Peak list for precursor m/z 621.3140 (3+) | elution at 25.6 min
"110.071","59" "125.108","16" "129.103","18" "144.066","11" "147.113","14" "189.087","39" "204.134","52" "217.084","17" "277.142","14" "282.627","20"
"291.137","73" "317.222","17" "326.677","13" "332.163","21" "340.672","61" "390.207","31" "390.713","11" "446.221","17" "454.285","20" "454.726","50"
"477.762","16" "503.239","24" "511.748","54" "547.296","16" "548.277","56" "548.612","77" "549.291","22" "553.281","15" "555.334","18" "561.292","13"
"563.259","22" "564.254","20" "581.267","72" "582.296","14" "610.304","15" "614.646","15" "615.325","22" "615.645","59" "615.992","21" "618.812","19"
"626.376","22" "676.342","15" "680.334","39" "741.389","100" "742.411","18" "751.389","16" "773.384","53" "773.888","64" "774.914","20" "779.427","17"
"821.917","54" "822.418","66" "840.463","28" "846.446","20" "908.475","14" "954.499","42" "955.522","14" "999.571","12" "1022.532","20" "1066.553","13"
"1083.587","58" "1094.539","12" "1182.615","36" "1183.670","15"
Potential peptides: {"[Acetyl]-KDGTHVVENVDATHIGK": "90%"}
Calculated monoisotopic mass: 1860.9330 Da | Explained intensity: 52% | Source protein: Coagulation factor XIII A chain (F13A1, P00488) | Position in protein: 447-463 | Organism: Homo sapiens
Identified fragments: H immonium at 110.071, y1-H2O at 129.103, y1 at 147.113, y2 at 204.134, b5-NH3++ at 282.627, b5++ at 291.137, y3 at 317.222, b6-NH3++ at 332.163, b6++ at 340.672, b7++ at 390.207, b8-NH3++ at 446.221, y4 at 454.285, b8++ at 454.726, y9++ at 477.762, b9-NH3++ at 503.239, b9++ at 511.748, y5 at 555.334, b10++ at 561.292, b5-H2O at 563.259, b5 at 581.267, precursor-H2O+++ at 615.325, precursor-NH3+++ at 615.645, b6 at 680.334, y7 at 741.389, y14-H2O++ at 751.389, y8 at 840.463, y9 at 954.499, y11 at 1182.615

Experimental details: Source species: Homo sapiens. Proteins were cut into peptides with trypsin. Method used for fragmentation: HCD.